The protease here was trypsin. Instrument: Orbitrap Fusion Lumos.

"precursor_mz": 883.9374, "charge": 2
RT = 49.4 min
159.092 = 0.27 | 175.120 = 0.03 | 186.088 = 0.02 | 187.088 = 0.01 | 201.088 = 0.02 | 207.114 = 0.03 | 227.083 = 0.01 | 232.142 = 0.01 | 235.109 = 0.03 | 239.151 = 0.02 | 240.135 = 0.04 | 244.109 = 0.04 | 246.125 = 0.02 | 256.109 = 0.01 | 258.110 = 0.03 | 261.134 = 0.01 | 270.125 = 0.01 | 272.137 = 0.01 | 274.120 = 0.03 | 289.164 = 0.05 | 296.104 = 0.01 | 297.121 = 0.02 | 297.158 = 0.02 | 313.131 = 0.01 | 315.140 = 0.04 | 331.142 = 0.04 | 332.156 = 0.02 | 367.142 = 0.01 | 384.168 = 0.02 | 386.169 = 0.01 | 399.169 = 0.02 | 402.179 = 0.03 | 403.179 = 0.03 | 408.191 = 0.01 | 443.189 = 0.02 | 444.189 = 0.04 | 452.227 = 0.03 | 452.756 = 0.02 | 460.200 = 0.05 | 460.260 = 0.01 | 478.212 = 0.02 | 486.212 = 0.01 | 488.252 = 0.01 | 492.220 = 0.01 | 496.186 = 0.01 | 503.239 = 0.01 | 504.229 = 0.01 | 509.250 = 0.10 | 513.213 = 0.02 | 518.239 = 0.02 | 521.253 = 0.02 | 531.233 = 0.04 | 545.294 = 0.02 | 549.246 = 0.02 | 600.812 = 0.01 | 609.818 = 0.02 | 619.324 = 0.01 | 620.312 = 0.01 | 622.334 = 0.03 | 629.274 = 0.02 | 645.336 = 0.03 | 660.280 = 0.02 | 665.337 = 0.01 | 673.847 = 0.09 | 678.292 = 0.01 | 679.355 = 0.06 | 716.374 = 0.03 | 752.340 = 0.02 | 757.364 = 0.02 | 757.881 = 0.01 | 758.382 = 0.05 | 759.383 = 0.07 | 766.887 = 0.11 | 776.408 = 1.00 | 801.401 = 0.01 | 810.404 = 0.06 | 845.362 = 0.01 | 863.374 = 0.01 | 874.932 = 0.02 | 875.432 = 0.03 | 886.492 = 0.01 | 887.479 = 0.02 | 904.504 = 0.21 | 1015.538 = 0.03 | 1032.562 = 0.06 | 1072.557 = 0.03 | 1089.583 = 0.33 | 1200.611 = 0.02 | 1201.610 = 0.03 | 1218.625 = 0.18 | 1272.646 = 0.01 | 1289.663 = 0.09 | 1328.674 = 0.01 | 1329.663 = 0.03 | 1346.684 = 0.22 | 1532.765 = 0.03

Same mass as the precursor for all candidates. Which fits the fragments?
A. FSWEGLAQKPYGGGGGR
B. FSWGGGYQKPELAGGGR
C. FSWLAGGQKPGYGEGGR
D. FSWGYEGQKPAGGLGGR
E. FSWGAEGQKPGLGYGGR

Option E.

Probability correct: 0.99
Marked peaks: {"159.09": "imm. W", "175.12": "y1", "186.09": "internal GQ", "201.09": "internal AE", "207.11": "a2", "232.14": "y2", "235.11": "b2", "244.11": "internal WG", "246.13": "internal SW-28", "256.11": "internal SW-18", "258.11": "internal GAE", "272.14": "y3-17", "274.12": "internal SW", "289.16": "y3", "313.13": "internal SWG-18", "331.14": "internal SWG", "386.17": "internal AEGQ", "402.18": "internal SWGA", "403.18": "b3-18", "444.19": "internal WGAE", "452.23": "y4", "452.76": "y9^2+", "460.20": "b4-18", "478.21": "b4", "488.25": "internal PGLGY", "492.22": "y5-17", "509.25": "y5", "521.25": "a5", "531.23": "b5-18", "545.29": "y11^2+", "549.25": "b5", "600.81": "y12-18^2+", "609.82": "y12^2+", "622.33": "y6", "645.34": "y13^2+", "660.28": "b6-18", "665.34": "y14-17^2+", "673.85": "y14^2+", "678.29": "b6", "679.36": "y7", "757.88": "y15-18^2+", "759.38": "y8-17", "766.89": "y15^2+", "776.41": "y8", "801.40": "y16-18^2+", "810.40": "y16^2+", "845.36": "b8-18", "863.37": "b8", "874.93": "prec-18^2+", "875.43": "prec-17^2+", "887.48": "y9-17", "904.50": "y9", "1015.54": "y10-17", "1032.56": "y10", "1072.56": "y11-17", "1089.58": "y11", "1200.61": "y12-18", "1201.61": "y12-17", "1218.63": "y12", "1272.65": "y13-17", "1289.66": "y13", "1328.67": "y14-18", "1329.66": "y14-17", "1346.68": "y14", "1532.77": "y15"}